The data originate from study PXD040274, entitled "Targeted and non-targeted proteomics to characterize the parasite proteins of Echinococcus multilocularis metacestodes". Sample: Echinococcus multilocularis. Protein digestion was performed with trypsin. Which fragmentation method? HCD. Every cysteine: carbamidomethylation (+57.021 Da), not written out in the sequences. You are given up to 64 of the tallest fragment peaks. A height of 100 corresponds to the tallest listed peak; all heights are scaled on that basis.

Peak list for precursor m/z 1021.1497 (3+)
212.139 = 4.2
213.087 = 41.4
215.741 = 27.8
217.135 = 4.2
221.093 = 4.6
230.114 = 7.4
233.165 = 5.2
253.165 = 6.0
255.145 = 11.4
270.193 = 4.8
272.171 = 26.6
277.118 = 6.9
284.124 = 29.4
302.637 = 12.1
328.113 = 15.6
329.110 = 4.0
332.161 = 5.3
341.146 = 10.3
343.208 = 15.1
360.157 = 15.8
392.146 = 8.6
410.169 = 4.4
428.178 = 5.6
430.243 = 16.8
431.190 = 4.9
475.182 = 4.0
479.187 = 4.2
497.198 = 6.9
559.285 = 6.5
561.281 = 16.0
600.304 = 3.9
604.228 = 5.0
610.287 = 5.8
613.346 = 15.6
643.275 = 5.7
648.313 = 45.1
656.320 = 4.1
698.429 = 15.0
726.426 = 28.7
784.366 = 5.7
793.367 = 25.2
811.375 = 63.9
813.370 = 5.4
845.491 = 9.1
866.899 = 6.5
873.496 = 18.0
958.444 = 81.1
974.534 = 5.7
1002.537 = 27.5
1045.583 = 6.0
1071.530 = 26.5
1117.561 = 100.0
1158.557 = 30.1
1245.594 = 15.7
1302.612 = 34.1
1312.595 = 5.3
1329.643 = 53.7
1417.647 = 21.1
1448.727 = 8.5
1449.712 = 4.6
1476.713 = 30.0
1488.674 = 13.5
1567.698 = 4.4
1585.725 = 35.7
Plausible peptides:
1. LRGTGQLFEDPDFPADGSSLFYSMSAPR	99%
Modified residues: none; Chemical formula: C136H201N35O44S; Error: -0.5 ppm; Protein's organism: Echinococcus multilocularis; Neutral mass: 3060.427 Da; Order taken from the database: L1-R2, G3-Q6, P11-D12, P27-R28
Peak identities:
212.139 = 4.2 (?)
213.087 = 41.4 (internal DP)
215.741 = 27.8 (?)
217.135 = 4.2 (?)
221.093 = 4.6 (?)
230.114 = 7.4 (?)
233.165 = 5.2 (?)
253.165 = 6.0 (b(2)-NH3+)
255.145 = 11.4 (y(2)-NH3+)
270.193 = 4.8 (b(2)+)
272.171 = 26.6 (y(2)+)
277.118 = 6.9 (internal FE)
284.124 = 29.4 (internal PAD)
302.637 = 12.1 (?)
328.113 = 15.6 (internal DPD)
329.110 = 4.0 (?)
332.161 = 5.3 (?)
341.146 = 10.3 (internal PADG)
343.208 = 15.1 (y(3)+)
360.157 = 15.8 (internal PDF)
392.146 = 8.6 (internal FED)
410.169 = 4.4 (?)
428.178 = 5.6 (internal PADGS)
430.243 = 16.8 (y(4)+)
431.190 = 4.9 (internal DFPA)
475.182 = 4.0 (internal DPDF)
479.187 = 4.2 (?)
497.198 = 6.9 (?)
559.285 = 6.5 (b(10)++)
561.281 = 16.0 (y(5)+)
600.304 = 3.9 (?)
604.228 = 5.0 (?)
610.287 = 5.8 (?)
613.346 = 15.6 (b(6)+)
643.275 = 5.7 (internal PDFPAD)
648.313 = 45.1 (y(6)+)
656.320 = 4.1 (b(12)-H2O++)
698.429 = 15.0 (a(7)+)
726.426 = 28.7 (b(7)+)
784.366 = 5.7 (y(15)-H2O++)
793.367 = 25.2 (y(15)++)
811.375 = 63.9 (y(7)+)
813.370 = 5.4 (?)
845.491 = 9.1 (?)
866.899 = 6.5 (y(16)++)
873.496 = 18.0 (b(8)+)
958.444 = 81.1 (y(8)+)
974.534 = 5.7 (a(9)+)
1002.537 = 27.5 (b(9)+)
1045.583 = 6.0 (?)
1071.530 = 26.5 (y(9)+)
1117.561 = 100.0 (b(10)+)
1158.557 = 30.1 (y(10)+)
1245.594 = 15.7 (y(11)+)
1302.612 = 34.1 (y(12)+)
1312.595 = 5.3 (?)
1329.643 = 53.7 (b(12)+)
1417.647 = 21.1 (y(13)+)
1448.727 = 8.5 (?)
1449.712 = 4.6 (?)
1476.713 = 30.0 (b(13)+)
1488.674 = 13.5 (y(14)+)
1567.698 = 4.4 (?)
1585.725 = 35.7 (y(15)+)